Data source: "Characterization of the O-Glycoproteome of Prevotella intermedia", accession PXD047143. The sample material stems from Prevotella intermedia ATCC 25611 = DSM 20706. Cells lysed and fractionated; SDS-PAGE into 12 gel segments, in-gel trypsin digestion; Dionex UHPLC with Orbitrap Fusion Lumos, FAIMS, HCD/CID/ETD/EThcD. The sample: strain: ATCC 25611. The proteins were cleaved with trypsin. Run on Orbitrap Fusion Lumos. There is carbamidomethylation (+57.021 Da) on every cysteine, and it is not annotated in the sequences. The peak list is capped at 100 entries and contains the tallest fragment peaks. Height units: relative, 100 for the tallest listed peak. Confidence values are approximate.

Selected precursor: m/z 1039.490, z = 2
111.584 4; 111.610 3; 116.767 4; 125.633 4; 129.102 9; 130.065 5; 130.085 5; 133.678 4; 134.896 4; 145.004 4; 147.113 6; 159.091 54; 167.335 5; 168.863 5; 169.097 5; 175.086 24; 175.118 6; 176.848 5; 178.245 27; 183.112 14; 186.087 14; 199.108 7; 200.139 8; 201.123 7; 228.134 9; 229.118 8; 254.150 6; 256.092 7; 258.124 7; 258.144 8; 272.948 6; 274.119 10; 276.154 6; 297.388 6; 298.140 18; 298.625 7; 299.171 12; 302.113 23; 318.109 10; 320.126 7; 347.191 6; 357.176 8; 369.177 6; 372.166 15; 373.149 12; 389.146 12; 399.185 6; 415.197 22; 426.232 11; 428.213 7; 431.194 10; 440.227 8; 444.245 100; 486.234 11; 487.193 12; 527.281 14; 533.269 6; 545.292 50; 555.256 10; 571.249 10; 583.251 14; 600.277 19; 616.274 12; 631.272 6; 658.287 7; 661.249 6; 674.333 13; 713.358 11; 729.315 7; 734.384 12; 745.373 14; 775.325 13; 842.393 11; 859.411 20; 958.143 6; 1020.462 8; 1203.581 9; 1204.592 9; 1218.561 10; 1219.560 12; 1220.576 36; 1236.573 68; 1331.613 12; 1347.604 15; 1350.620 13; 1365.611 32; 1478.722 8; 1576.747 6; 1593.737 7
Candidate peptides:
1. IDWANIEP[+15.9949]TYNAETPAEK, probability 70%
2. other, probability 30%
Precursor neutral mass: 2076.965 Da
Fragment assignments:
y(4): 444.25
y(11): 1236.57
imm(W): 159.09
y(5): 545.29
y(12): 1365.61
int. DW: 302.11
b(3): 415.20
y(8): 859.41
b(5): 600.28
int. PAE: 298.14
y(12)-H2O: 1347.60
int. WAN: 372.17
y(7): 745.37
b(5)-NH3: 583.25
int. AN: 186.09
y(5)-H2O: 527.28
y(6): 674.33
b(10): 1219.56
int. DWA: 373.15
int. ANI: 299.17
int. DWAN: 487.19
b(6): 713.36
b(4): 486.23
y(4)-H2O: 426.23
y(11)-H2O: 1218.56
int. DW-CO: 274.12
int. NI: 228.13
y(1)-H2O: 129.10
b(2): 229.12
int. NI-CO: 200.14
int. NIE: 357.18
y(2)-H2O: 258.14
int. WA: 258.12
a(2): 201.12
int. ANIE: 428.21
int. TP: 199.11
int. AETP: 399.19
y(3): 347.19
y(1): 147.11
y(2): 276.15
int. PA: 169.10
y(1)-NH3: 130.09